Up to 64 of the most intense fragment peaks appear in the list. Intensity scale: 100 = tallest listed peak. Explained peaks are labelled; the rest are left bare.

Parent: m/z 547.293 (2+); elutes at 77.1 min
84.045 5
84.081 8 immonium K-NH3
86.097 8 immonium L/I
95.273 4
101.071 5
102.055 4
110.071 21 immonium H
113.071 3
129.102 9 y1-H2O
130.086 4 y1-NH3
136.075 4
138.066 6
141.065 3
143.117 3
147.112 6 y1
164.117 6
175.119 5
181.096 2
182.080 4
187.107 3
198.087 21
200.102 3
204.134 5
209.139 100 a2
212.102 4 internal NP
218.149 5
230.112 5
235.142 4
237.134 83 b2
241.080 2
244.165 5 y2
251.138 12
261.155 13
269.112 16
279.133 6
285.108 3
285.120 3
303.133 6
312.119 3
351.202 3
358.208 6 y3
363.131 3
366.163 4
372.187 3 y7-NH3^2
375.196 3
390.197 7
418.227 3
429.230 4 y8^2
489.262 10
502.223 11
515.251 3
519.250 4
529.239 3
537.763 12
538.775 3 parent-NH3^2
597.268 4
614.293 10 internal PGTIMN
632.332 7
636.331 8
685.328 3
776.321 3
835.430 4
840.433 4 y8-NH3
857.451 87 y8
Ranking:
#1 HVPGTIMNPK	very likely
Elemental formula: C48H80N14O13S
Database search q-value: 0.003
Neutral mass: 1092.571 Da

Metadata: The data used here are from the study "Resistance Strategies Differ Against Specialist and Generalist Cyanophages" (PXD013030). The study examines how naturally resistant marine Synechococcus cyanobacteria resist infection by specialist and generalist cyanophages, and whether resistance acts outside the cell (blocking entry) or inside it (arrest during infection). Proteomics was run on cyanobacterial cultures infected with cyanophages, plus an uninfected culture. Experimental condition: organism: Synechococcus; treatment: cyanophage infection. Digestion protease: trypsin. The mass spectrometer used was Q Exactive, with HCD as the fragmentation method.